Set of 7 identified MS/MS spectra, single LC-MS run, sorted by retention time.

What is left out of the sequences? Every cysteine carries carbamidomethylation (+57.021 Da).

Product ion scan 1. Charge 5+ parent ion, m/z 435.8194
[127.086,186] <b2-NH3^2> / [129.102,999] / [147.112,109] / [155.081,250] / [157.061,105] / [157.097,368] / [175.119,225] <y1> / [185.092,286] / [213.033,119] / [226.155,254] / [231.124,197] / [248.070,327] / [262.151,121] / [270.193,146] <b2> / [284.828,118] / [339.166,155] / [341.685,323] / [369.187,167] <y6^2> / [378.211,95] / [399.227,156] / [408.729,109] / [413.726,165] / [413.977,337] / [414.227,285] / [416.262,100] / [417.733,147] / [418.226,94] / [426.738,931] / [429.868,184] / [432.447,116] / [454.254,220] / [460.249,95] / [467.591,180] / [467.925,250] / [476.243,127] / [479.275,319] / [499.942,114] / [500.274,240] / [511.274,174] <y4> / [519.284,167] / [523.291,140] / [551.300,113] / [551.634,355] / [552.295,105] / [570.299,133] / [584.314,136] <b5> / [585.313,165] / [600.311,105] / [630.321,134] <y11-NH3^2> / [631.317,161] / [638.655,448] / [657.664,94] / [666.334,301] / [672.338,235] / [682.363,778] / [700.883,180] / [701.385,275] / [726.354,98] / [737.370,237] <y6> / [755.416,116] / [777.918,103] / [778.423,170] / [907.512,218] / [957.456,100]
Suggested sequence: RLEQGEGEARPSQPEAQHR, 90%
Modified residues: none
Stretches of unproven order: R1-L2, E3-G5, E6-Q13, P14-E15, A16-H18

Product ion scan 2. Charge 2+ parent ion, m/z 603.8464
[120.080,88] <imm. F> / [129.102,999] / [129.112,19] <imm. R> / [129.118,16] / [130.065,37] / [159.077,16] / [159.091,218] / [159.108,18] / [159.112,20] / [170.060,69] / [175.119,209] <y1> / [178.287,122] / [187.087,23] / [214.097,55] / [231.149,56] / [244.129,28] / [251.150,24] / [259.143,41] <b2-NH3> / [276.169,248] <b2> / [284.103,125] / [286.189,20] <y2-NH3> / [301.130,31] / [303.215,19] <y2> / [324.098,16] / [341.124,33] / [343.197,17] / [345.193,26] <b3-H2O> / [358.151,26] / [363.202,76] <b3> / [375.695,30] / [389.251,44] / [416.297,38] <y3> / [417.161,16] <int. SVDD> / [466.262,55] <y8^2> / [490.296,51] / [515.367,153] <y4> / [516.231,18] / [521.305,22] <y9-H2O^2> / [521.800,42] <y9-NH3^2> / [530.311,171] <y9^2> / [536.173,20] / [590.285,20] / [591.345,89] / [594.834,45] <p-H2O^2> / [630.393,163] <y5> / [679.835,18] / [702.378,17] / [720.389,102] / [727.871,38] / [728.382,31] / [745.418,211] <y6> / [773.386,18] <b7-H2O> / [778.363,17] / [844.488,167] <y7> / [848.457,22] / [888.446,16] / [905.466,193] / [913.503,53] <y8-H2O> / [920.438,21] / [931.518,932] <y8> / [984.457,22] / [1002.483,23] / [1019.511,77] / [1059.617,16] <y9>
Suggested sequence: FKSVDDVIKR, 99%
Modified residues: none
Stretches of unproven order: none
Probably mixed in: WNGQETTLTR (2+, m/z 603.30): b2 301.130, b3 358.151, y3 389.251, y4 490.296, y5 591.345, y6 720.389, y8 905.466, y9 1019.511

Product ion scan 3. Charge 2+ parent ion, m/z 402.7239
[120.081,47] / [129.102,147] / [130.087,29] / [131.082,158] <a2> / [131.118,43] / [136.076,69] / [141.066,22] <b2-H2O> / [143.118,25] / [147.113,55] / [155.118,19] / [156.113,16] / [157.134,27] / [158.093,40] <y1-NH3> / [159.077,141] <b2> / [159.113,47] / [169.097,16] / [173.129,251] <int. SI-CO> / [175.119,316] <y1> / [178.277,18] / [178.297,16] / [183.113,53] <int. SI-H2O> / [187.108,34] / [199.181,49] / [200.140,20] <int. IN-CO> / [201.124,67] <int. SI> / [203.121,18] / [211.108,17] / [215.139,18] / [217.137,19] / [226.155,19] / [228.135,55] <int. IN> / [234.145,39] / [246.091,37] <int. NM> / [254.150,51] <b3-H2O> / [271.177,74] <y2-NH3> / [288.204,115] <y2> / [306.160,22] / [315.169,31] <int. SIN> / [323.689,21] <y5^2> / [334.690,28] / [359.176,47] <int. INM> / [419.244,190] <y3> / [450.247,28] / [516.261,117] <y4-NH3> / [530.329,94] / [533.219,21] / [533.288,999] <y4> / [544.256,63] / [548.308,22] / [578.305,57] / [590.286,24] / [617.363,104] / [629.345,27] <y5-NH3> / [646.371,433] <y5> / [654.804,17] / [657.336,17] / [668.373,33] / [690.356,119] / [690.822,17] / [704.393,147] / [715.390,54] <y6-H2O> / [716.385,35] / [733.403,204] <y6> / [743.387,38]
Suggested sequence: ASINMLR, 99%
Modified residues: none
Stretches of unproven order: none

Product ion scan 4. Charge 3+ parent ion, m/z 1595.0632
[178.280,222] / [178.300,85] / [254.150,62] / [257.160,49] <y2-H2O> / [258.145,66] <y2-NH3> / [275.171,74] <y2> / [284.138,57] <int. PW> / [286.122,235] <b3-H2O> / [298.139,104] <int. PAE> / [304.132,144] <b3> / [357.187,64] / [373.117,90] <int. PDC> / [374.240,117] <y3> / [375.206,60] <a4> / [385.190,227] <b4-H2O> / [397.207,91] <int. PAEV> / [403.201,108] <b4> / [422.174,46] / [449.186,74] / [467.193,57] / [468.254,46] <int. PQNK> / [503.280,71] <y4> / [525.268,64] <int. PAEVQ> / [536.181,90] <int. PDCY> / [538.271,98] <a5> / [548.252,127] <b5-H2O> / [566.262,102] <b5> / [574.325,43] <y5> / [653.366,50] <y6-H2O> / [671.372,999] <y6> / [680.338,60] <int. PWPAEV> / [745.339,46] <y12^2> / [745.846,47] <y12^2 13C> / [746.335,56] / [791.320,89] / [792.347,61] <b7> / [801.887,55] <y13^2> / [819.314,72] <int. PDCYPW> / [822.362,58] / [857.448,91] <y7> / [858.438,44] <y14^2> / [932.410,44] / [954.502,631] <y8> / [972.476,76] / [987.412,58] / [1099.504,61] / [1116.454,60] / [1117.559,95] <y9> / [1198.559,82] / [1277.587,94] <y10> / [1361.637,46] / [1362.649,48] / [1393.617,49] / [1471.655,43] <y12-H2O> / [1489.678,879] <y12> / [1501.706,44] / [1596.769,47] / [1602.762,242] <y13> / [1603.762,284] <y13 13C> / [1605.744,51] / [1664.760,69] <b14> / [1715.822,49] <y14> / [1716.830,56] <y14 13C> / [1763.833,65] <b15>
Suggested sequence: MATVYPEPQNKEEFVSSQMYSTNYDQILPDCYPWPAEVQK, 90%
Modified residues: only the fixed ones
Stretches of unproven order: M1-T3, P6-E7, P8-F14, S16-Q26, P29-D30, Q39-K40

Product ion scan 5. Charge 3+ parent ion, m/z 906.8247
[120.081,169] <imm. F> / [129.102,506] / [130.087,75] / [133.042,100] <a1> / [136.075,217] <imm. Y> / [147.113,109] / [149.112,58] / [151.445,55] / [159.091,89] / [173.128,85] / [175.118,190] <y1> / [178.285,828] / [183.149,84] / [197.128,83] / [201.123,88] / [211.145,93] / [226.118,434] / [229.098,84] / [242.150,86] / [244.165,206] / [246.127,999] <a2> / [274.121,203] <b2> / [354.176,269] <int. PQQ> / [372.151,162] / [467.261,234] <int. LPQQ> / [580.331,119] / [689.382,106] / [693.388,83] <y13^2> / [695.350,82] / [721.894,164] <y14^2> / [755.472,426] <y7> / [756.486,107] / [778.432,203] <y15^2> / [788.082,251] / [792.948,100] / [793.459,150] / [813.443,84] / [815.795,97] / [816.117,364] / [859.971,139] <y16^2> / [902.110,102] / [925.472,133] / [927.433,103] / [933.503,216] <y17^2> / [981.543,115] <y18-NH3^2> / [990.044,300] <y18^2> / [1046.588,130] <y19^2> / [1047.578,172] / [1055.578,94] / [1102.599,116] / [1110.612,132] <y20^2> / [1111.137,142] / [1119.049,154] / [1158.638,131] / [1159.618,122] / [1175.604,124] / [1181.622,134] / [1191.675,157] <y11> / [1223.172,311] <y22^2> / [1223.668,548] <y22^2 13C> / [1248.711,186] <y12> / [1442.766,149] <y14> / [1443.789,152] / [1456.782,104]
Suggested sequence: CLPQQIIFYIGHGELGHPAILVSR, 99%
Modified residues: only the fixed ones
Stretches of unproven order: C1-L2, P3-Q4, E14-H17, P18-S23

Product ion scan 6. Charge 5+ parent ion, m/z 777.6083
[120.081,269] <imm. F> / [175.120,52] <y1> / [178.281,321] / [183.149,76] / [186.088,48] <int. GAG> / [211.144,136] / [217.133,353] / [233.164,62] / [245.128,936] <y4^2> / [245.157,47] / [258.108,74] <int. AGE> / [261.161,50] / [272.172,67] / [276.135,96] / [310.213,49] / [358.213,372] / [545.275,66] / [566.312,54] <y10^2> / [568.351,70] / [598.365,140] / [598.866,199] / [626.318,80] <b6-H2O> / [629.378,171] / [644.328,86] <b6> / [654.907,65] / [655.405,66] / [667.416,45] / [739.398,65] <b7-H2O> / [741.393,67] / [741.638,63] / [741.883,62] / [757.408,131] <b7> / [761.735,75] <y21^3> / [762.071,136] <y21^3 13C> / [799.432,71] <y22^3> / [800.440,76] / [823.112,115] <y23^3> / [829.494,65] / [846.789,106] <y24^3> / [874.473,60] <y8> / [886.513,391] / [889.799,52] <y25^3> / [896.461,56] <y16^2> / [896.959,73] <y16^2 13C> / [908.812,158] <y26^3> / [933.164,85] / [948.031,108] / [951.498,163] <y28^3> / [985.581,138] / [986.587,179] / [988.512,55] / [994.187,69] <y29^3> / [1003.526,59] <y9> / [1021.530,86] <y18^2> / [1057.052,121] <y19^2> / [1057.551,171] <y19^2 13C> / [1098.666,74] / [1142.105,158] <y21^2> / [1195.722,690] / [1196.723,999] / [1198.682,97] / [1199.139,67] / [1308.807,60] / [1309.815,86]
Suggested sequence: LSDQTVLFQGAGEAALGIAHLVVMAMEKEGLSKENAR, 99%
Modified residues: none
Stretches of unproven order: L1-V6, G10-A11, G17-I18, H20-L21, V22-E27, G30-K33, E34-A36

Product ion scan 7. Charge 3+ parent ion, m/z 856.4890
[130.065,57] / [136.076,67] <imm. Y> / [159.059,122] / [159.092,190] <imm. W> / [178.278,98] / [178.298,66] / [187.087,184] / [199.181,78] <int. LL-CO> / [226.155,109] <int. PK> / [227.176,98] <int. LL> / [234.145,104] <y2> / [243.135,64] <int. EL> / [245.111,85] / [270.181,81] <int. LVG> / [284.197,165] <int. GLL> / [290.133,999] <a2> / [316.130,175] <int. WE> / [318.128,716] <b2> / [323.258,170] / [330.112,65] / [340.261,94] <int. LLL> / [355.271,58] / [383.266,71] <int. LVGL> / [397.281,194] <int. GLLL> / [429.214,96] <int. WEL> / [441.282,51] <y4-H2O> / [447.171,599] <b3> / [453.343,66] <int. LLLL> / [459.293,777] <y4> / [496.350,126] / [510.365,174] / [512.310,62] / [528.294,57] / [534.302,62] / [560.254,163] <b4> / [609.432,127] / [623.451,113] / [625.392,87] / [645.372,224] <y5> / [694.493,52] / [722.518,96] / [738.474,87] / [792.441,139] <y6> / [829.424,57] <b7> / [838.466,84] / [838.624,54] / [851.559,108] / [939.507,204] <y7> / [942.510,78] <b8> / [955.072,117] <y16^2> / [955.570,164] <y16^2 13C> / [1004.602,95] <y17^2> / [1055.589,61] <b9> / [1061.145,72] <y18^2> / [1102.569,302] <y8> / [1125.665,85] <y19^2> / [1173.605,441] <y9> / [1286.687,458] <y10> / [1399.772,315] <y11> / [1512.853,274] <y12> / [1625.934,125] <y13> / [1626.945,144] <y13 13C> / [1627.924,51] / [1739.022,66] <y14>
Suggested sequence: MWELVGLLLLILAYFFWPKSK, 99%
Modified residues: none
Stretches of unproven order: M1-W2, G6-L7, P18-K19, S20-K21

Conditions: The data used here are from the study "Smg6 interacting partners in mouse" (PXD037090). Sample species: Mus musculus. Recorded for this sample: material: chromatoid body from testis; genotype: Smg6 germ-cell conditional knockout (Ngn3-Cre); extract: DDX4 immunoprecipitation (chromatoid body isolation). Proteins were digested with trypsin. Fragmentation: HCD; instrument: LTQ Orbitrap Elite.